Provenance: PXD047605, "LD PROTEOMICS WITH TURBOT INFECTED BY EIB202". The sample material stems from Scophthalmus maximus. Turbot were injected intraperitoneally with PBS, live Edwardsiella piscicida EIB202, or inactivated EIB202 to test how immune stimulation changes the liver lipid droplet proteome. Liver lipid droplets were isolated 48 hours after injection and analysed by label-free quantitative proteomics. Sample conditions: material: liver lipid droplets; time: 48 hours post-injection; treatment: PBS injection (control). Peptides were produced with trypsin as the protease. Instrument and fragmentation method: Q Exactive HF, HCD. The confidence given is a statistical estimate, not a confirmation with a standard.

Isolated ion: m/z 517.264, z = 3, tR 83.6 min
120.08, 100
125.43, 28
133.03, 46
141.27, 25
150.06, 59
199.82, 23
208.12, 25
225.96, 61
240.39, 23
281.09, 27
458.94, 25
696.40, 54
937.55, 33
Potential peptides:
* LPITGDVIGAFGQMM [0.90]
Mods: none; Chemical formula: C69H112N16O20S2; Theoretical neutral mass: 1548.7680 Da; Explained intensity: 52%; Cleavages seen: 4 of 14; Neutral mass: 1548.770 Da; Termini: one end was not made by the enzyme
Matched peaks: 120.08 = F immonium; 150.06 = y1+; 696.40 = b7+; 937.55 = b10+; 281.09 = y2+